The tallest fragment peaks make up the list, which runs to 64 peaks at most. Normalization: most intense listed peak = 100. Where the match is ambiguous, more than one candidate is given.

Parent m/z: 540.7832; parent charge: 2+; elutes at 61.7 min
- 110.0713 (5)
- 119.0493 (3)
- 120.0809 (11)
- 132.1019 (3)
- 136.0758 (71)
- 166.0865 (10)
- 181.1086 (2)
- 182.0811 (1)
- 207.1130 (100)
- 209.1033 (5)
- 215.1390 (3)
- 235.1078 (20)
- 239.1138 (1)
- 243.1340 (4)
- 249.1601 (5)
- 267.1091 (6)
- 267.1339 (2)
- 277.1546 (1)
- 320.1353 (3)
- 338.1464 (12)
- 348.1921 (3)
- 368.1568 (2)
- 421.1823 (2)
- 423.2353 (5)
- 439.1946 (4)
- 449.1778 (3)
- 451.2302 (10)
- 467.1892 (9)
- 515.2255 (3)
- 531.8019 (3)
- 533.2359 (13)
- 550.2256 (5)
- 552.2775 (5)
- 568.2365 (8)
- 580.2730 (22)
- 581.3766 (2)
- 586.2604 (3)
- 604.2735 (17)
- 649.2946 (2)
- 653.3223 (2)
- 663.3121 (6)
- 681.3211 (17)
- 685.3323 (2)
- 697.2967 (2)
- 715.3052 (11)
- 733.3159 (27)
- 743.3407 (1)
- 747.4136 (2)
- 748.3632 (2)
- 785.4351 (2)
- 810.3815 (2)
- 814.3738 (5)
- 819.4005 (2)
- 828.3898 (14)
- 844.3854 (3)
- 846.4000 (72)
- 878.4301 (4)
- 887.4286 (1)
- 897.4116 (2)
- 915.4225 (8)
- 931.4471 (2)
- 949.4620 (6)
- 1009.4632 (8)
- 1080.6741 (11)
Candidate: no confident match
Neutral mass: 1079.552 Da
Part of the spectrum fits: AYLEAHETF/2 at m/z 540.75, with y1 166.0865, b2 235.1078, y2 267.1339, b3 348.1921, y4 533.2359, y5 604.2735, b6 685.3323, y6 733.3159, b7 814.3738, y7 846.4000, b8 915.4225, y8 1009.4632

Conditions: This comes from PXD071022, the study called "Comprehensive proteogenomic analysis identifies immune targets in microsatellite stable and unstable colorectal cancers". Sampled organism(s): Homo sapiens. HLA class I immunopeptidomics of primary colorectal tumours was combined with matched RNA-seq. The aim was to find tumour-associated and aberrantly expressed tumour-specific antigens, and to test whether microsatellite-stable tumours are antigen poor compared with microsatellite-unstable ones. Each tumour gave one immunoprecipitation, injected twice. Recorded for this sample: material: primary tumor tissue (large intestine); clinical group: colorectal adenocarcinoma; extract: HLA class I peptides (W6/32 immunoprecipitation). Data were acquired on peptides that had not been treated with a protease. Run on Orbitrap Ascend.